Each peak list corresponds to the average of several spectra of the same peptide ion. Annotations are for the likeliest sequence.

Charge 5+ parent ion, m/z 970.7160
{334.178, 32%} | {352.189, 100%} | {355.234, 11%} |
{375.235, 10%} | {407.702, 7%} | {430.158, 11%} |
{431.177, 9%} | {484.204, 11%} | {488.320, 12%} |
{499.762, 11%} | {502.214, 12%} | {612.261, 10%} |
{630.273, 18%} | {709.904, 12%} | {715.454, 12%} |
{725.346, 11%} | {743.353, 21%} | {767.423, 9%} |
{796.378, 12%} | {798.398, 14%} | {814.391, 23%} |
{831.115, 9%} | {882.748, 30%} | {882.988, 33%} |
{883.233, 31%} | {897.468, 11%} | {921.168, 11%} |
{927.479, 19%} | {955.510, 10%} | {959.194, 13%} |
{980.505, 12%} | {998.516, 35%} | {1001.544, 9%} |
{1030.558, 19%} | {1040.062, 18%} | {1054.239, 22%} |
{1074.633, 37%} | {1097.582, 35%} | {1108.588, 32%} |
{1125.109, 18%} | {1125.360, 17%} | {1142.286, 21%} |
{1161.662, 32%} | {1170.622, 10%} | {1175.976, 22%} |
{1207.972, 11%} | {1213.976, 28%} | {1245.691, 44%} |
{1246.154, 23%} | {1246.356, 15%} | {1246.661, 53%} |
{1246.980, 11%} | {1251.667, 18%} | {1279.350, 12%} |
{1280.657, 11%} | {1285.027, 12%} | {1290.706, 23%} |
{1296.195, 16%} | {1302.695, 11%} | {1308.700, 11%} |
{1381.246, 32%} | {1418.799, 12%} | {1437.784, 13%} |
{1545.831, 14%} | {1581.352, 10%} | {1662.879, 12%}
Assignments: [(355.234, "int ALAV"), (375.235, "y3+"), (430.158, "int DDAQ"), (431.177, "b4+"), (484.204, "b5-H2O+"), (488.320, "y4+"), (502.214, "b5+"), (612.261, "b6-H2O+"), (630.273, "b6+"), (709.904, "y12++"), (715.454, "y6+"), (725.346, "b7-H2O+"), (743.353, "b7+"), (767.423, "y13++"), (796.378, "b8-H2O+"), (814.391, "b8+"), (921.168, "y25+++"), (927.479, "b9+"), (980.505, "b10-H2O+"), (998.516, "b10+"), (1001.544, "y27+++"), (1030.558, "y28+++"), (1040.062, "y18++"), (1054.239, "y29+++"), (1074.633, "y9+"), (1097.582, "b11+"), (1108.588, "y30+++"), (1142.286, "y31+++"), (1161.662, "y10+"), (1213.976, "y33+++"), (1251.667, "y34+++"), (1290.706, "y11+"), (1296.195, "y23++"), (1381.246, "y25++"), (1418.799, "y12+"), (1437.784, "y26++"), (1662.879, "y14+")]
Likeliest peptide: SLDDAQIALAVINTTYASQIGLTPAKDGIFVEDKESPYVNLIVTR
How sure: 99%
Mods: none
Theoretical neutral mass: 4848.5437 Da
Cleavages seen: 27 of 44
From protein: D-methionine-binding lipoprotein MetQ (metQ, P28635)

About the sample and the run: Species sampled: Escherichia coli. The fragments were produced by HCD.